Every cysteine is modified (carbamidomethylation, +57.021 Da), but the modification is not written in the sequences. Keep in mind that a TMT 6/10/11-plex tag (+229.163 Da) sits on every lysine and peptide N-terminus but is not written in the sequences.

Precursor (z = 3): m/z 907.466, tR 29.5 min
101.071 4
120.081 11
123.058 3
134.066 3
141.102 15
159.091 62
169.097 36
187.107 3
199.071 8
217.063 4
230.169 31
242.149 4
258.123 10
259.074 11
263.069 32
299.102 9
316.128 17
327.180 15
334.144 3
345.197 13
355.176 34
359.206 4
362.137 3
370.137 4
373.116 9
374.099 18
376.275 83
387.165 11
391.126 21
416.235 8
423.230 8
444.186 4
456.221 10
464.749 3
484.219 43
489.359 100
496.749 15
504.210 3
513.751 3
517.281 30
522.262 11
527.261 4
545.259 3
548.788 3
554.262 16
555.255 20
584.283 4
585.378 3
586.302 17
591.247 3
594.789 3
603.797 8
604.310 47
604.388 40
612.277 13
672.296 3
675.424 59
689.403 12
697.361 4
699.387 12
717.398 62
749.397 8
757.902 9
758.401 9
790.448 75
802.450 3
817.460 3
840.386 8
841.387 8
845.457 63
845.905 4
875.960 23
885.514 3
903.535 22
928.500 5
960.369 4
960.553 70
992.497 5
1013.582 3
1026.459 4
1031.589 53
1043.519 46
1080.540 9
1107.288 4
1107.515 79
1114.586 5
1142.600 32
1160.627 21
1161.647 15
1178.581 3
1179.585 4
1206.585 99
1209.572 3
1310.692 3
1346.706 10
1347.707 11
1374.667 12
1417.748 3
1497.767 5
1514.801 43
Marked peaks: y1 at 376.28; y2 at 489.36; y3 at 604.39; y4 at 675.42; y5 at 790.45; y6 at 903.54; y7 at 960.55; y8 at 1031.59; y9 at 1160.63; y10 at 1346.71; y11 at 1417.75; y12 at 1514.80; y12(2+) at 757.90; b1 at 345.20; b2 at 416.24; b3 at 517.28; b4 at 604.31; b5 at 717.40; b6 at 845.46; b7 at 992.50; b8 at 1107.52; b9 at 1206.59; b11 at 1374.67; y6-18 at 885.51; y8-18 at 1013.58; y12-17 at 1497.77; y12-17(2+) at 749.40; y20-18(2+) at 1179.59; b4-18 at 586.30; b5-18 at 699.39; b8-64 at 1043.52; a5 at 689.40; a6 at 817.46; int. PA-28 at 141.10; int. PA at 169.10; int. LQ at 242.15; int. AW at 258.12; int. M[Oxidation]D at 263.07; int. WE at 316.13; int. PAW at 355.18; int. M[Oxidation]DV at 362.14; int. AWE at 387.17; int. QM[Oxidation]D at 391.13; int. WEAG at 444.19; int. PAWE at 484.22; int. LQM[Oxidation]D at 504.21; int. PAWEA at 555.26; int. PAWEAG at 612.28; imm(Q) at 101.07; imm(W) at 159.09; tag ion at 230.17; y12(2+) isotope at 758.40; y10 isotope at 1347.71
Peptide: DATSLQM[Oxidation]DVPAWEAGLDADLK
Est. probability: 99%
Other candidates: none
Calculated monoisotopic mass: 2719.3780 Da | Intensity explained: 81% | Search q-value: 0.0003 | Protein: Glutamyl-tRNA(Gln) amidotransferase subunit A (gatA, A0A5P6NAM6) | Protein positions: 242-262 | Organism: Qipengyuania flava | Precursor neutral mass: 2719.376 Da

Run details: Taxon: Qipengyuania flava. Sample details: strain: 21-3; genome: CP032228; material: cells; genotype: wild type; medium: 2216E marine broth in artificial seawater. The proteins underwent trypsin digestion. Tandem mass spectra were obtained on Q Exactive Plus by means of HCD fragmentation.